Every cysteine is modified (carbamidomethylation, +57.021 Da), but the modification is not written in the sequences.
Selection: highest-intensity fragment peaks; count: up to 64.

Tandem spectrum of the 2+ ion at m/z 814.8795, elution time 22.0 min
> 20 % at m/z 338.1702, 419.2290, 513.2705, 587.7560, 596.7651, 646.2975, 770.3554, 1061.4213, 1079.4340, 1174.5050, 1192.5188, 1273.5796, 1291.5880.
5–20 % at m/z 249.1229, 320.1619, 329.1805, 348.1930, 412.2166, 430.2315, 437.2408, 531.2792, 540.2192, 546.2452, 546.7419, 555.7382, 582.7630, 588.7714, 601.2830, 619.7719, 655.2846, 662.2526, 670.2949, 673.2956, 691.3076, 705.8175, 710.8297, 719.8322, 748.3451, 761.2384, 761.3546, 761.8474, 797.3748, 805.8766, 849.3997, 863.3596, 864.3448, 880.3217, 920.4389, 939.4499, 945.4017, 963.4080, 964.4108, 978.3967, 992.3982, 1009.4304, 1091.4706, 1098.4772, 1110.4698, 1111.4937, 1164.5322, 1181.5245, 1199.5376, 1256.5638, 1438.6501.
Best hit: SIQTTCGDDTIVFTA (prob. 0.99)
Modifications: only the fixed ones | Molecular formula: C68H109N17O27S | Calculated monoisotopic mass: 1627.7400 Da | Backbone bonds with an ion: 10 of 14 | Measured neutral mass: 1627.744 Da | Peptide ends: one end was not made by the enzyme
Fragment ions:
  249.12 int. FT
  320.16 y3-H2O
  329.18 b3
  338.17 y3
  348.19 int. VFT
  412.22 b4-H2O
  419.23 y4-H2O
  430.23 b4
  437.24 y4
  513.27 b5-H2O
  531.28 b5
  673.30 b6-H2O
  691.31 b6
  805.88 precursor-H2O²⁺
  863.36 b8
  920.44 y9-H2O
  978.40 b9
  1061.42 b10-H2O
  1079.43 b10
  1098.48 y10
  1174.51 b11-H2O
  1181.52 y11-H2O
  1192.52 b11
  1199.54 y11
  1273.58 b12-H2O
  1291.59 b12
  1438.65 b13

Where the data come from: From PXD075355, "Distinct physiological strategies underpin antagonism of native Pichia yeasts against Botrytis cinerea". Species in the dataset: Pichia kudriavzevii and Pichia kluyveri. Sample details: material: cells from culture; treatment: mono-culture. Digest: trypsin. The measurements were made on timsTOF Pro.